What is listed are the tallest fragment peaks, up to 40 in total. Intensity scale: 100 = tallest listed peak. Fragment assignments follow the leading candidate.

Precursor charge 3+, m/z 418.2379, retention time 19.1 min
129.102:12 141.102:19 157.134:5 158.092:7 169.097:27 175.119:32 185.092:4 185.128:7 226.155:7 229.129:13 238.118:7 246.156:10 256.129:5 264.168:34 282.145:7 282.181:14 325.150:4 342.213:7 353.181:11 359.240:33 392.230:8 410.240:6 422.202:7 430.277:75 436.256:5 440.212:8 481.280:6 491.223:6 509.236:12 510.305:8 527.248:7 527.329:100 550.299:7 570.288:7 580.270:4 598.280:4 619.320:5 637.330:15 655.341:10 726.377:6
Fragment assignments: [(175.119, "y1+"), (246.156, "y2+"), (359.240, "y3+"), (430.277, "y4+"), (527.329, "y5+"), (264.168, "y5++"), (226.155, "b2+"), (410.240, "b4+"), (481.280, "b5+"), (655.341, "b7+"), (726.377, "b8+"), (158.092, "y1-NH3+"), (229.129, "y2-NH3+"), (342.213, "y3-NH3+"), (510.305, "y5-NH3+"), (392.230, "b4-H2O+"), (550.299, "b6-H2O+"), (637.330, "b7-H2O+"), (141.102, "AP-CO internal"), (157.134, "AL-CO internal"), (169.097, "AP internal"), (185.092, "PS internal"), (185.128, "AL internal"), (238.118, "PSA-H2O internal"), (256.129, "PSA internal"), (282.145, "PPS internal"), (282.181, "PAL internal"), (353.181, "PPSA internal"), (440.212, "PPSAS internal"), (527.248, "PPSASS internal")]
Assignment: KPPSASSAPALAR
Confidence: 0.99
Chemical formula: C54H93N17O17 | Matched intensity: 89% | Cleavages seen: 9 of 12 | Precursor neutral mass: 1251.692 Da | Residues the ladder does not order: K1-P2, P3-S4

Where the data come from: Experimental condition: run type: standard. The fragmentation method was HCD. Source: synthetic peptides.